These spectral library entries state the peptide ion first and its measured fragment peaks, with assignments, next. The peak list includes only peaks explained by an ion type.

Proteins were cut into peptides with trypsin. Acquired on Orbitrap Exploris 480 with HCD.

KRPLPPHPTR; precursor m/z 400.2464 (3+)
110.072	236	imm. H
175.120	471	y1+
296.703	654	b5++
345.229	248	b6++
352.696	147	y6++
365.236	429	b3-NH3+
373.222	999	y3+
495.342	305	b4+
592.390	134	b5+
607.330	224	y5+
ID confidence: 99%

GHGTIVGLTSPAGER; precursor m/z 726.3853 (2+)
175.120	539	y1+
195.089	698	b2+
252.109	250	b3+
353.157	311	b4+
448.231	238	b5-H2O+
466.243	380	b5+
565.309	313	b6+
616.308	170	y6+
717.357	693	y7+
887.463	999	y9+
986.530	769	y10+
1099.619	249	y11+
1200.654	199	y12+
1257.679	573	y13+
ID confidence: 99%

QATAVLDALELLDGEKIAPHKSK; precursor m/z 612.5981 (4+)
129.103	364	y1-H2O+
147.113	179	y1+
171.115	203	internal AV
200.105	176	b2+
213.161	181	internal VL
215.141	196	internal LE-CO
229.120	387	internal LD
234.148	267	y2+
243.137	189	internal LE
284.126	198	b3-NH3+
300.159	315	internal LDA
355.162	422	b4-NH3+
356.218	171	internal LEL
415.189	163	internal LDGE
453.250	275	b5-H2O+
454.233	168	b5-NH3+
471.257	413	b5+
547.825	474	y10++
596.349	500	y5+
605.337	555	y11++
661.880	767	y12++
667.388	327	y6+
681.352	287	b7-H2O+
699.373	311	b7+
718.424	855	y13++
752.393	416	b8-H2O+
770.410	315	b8+
773.937	456	y14-H2O++
782.948	999	y14++
839.485	397	y15++
875.003	223	y16++
932.524	554	y17++
ID confidence: 99%

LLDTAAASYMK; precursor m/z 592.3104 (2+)
104.054	24	imm. M
129.103	114	y1-H2O+
130.087	22	y1-NH3+
136.077	37	imm. Y
147.114	54	y1+
189.088	28	internal DT-CO
199.182	884	a2+
201.125	77	internal LD-CO
217.084	35	internal DT
227.177	237	b2+
229.120	37	internal LD
270.110	56	internal DTA-H2O
278.155	79	y2+
288.121	26	internal DTA
315.167	21	internal TAAA
330.169	28	internal LDT
342.205	102	b3+
359.159	40	internal DTAA
441.219	109	y3+
443.254	30	b4+
470.220	42	y9-H2O++
526.763	30	y10-H2O++
528.252	144	y4+
599.291	154	y5+
670.327	301	y6+
741.363	241	y7+
824.396	21	y8-H2O+
842.413	256	y8+
939.430	121	y9-H2O+
957.442	999	y9+
1052.521	20	y10-H2O+
1070.527	193	y10+
ID confidence: 99%

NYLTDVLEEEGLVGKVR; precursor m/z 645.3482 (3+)
136.077	822	imm. Y
175.120	218	y1+
250.120	999	a2+
278.116	316	b2+
316.151	273	internal TDV
391.204	236	b3+
639.337	505	precursor-H2O+++
664.386	316	y12++
728.483	332	y7+
772.425	889	y14++
828.971	475	y15++
829.466	595	y15++ isotope
880.469	274	b16++
986.576	463	y9+
1115.601	435	y10+
1228.688	291	y11+
ID confidence: 99%